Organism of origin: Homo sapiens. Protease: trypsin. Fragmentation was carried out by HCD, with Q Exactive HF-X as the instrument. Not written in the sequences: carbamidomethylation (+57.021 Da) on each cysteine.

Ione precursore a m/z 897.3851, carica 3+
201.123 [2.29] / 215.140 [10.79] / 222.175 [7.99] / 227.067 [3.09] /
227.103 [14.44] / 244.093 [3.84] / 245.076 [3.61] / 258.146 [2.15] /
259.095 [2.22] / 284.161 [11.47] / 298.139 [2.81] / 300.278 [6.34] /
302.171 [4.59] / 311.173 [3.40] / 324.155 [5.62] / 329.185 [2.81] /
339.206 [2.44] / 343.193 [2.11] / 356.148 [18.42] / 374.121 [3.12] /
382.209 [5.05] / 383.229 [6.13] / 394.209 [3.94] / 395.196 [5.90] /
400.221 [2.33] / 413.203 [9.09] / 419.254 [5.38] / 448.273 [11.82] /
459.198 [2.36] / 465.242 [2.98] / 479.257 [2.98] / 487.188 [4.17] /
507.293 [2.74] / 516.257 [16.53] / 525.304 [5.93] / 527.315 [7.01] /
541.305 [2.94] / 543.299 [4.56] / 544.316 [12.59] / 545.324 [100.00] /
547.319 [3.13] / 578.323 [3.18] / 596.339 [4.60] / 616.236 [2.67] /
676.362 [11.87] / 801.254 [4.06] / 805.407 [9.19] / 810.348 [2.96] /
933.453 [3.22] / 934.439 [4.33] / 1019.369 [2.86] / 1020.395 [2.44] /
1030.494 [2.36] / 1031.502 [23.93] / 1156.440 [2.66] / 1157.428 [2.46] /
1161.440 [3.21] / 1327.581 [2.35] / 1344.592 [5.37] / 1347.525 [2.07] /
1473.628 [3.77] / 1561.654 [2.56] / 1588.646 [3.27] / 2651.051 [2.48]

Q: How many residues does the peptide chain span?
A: Residues: 24.

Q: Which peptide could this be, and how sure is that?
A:
1. TLSVAAAFNEDEDS[+79.9663]EPEEMPPEAK[+4.0251], probability 98%

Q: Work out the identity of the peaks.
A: y5 545.32 | y9 1031.50 | internal EPE 356.15 | y9 2+ 516.26 | internal EP 227.10 | y6 676.36 | y4 448.27 | b3-H2O 284.16 | b2 215.14 | y7 805.41 | y2 222.18 | y5-H2O 527.32 | b4-H2O 383.23 | b6-H2O 525.30 | internal PPEA 395.20 | internal PPE 324.16 | y12-H3PO4 1344.59 | b7-H2O 596.34 | b3 302.17 | internal PEEM 487.19 | internal NE 244.09 | y13-H3PO4 1473.63 | internal ED 245.08 | internal EDE 374.12 | internal ED-H2O 227.07 | internal SVAA 329.19 | internal PEA 298.14 | b15-H3PO4 1561.65 | internal LS 201.12 | internal EE 259.10 | internal SVA 258.15

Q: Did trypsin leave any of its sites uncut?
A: Zero missed sites.